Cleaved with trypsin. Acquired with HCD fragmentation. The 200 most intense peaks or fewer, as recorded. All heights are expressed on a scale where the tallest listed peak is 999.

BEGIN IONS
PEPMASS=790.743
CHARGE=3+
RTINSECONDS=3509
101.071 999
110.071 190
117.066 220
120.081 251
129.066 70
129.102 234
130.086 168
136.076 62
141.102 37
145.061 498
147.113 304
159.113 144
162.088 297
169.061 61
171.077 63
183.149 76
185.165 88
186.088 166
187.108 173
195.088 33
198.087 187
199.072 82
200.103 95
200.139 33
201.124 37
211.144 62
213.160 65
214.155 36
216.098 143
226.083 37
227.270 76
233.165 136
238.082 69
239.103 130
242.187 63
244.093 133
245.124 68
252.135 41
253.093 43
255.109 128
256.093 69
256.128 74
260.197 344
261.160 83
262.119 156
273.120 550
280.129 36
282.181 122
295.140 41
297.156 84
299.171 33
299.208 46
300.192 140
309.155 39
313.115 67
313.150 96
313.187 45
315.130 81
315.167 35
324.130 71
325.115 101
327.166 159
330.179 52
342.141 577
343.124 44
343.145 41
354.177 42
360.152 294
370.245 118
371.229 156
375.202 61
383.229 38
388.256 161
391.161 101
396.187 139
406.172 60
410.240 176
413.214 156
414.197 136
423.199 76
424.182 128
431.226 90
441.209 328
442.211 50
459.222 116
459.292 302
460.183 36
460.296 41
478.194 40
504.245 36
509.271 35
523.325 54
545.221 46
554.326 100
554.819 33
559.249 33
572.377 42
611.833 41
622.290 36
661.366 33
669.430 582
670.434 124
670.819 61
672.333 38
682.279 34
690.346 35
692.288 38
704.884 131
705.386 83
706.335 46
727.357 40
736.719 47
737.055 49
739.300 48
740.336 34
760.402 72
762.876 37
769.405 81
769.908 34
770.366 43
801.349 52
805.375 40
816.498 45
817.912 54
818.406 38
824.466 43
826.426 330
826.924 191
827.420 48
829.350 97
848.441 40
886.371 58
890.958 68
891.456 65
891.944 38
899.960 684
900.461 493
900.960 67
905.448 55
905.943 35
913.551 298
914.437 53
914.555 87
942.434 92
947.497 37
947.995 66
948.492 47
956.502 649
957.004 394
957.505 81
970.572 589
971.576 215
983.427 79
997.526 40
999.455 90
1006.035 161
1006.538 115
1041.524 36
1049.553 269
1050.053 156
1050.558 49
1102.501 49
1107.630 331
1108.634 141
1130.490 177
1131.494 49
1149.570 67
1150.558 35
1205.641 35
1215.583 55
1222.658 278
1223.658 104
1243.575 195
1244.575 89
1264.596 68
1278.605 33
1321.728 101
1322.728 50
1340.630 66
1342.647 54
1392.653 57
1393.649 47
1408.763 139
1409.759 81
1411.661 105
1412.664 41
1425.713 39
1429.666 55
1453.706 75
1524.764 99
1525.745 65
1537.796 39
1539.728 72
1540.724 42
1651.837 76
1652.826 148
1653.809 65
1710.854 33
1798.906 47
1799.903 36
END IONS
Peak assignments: y1 +K at 147.113, y2 +L at 260.197, y3 +Q at 388.256, y4 +A at 459.292, y5 +L at 572.377, y6 +P at 669.430, y7 +F at 816.498, y8 +P at 913.551, y9 +G at 970.572, y10 +H at 1107.630, y11 +D at 1222.658, y11^2 at 611.833, y12 +V at 1321.728, y12^2 at 661.366, y13 +S at 1408.763, y13^2 at 704.884, y14 +E at 1537.796, y14^2 at 769.405, y15 +N at 1651.837, y15^2 at 826.426, y16 +F at 1798.906, y16^2 at 899.960, y17^2 +I at 956.502, y18^2 +V at 1006.035, y19^2 +S at 1049.553, b2 +SG at 145.061, b3 +Q at 273.120, b4 +S at 360.152, b5 +V at 459.222, y1-H2O at 129.102, y1-NH3 at 130.086, y2-H2O at 242.187, y3-H2O at 370.245, y3-NH3 at 371.229, y11-NH3 at 1205.641, y14-H2O^2 at 760.402, y15-NH3^2 at 817.912, y16-H2O^2 at 890.958, y17-H2O^2 at 947.497, y17-NH3^2 at 947.995, y18-NH3^2 at 997.526, b3-H2O at 255.109, b3-NH3 at 256.093, b4-H2O at 342.141, b4-NH3 at 343.124, b5-H2O at 441.209, a2 at 117.066, a3 at 245.124, a5 at 431.226, int(SV-CO) at 159.113, int(PL-CO) at 183.149, int(VI-CO) at 185.165, int(GQ) at 186.088, int(SV) at 187.108, int(HG) at 195.088, int(QS-H2O) at 198.087, int(AQ) at 200.103, int(PL) at 211.144, int(VI) at 213.160, int(QS) at 216.098, int(NE-H2O) at 226.083, int(IF-CO) at 233.165, int(NE) at 244.093, int(DH) at 253.093, int(IF) at 261.160, int(FN) at 262.119, int(PLA) at 282.181, int(QSV-H2O) at 297.156, int(SVI) at 300.192, int(LAQ) at 313.187, int(QSV) at 315.167, int(IFN) at 375.202, int(FNE) at 391.161, int(PLAQ) at 410.240, int(FNES) at 478.194, int(IFNE) at 504.245, int(PLAQL) at 523.325, Imm-Q at 101.071, Imm-H at 110.071, Imm-F at 120.081, b4-H2O isotope at 343.145, b5-H2O isotope at 442.211, y4 isotope at 460.296, y6 isotope at 670.434, y13^2 isotope at 705.386, y14^2 isotope at 769.908, y15^2 isotope at 826.924, y15^2 2nd isotope at 827.420, y16-H2O^2 isotope at 891.456, y16^2 isotope at 900.461, y16^2 2nd isotope at 900.960, y8 isotope at 914.555, y17-NH3^2 isotope at 948.492, y17^2 isotope at 957.004, y17^2 2nd isotope at 957.505, y9 isotope at 971.576, y18^2 isotope at 1006.538, y19^2 isotope at 1050.053, y19^2 2nd isotope at 1050.558, y10 isotope at 1108.634, y11 isotope at 1223.658, y12 isotope at 1322.728, y13 isotope at 1409.759, y16 isotope at 1799.903
Best match: SGQSVIFNESVDHGPFPLAQLK
Estimated confidence: 0.99
Molecular formula: C107H164N28O33 | Intensity explained: 73% | Cleavages seen: 20 of 21 | Observed mass: 2369.207 Da | Residues whose order the peaks leave open: S1-G2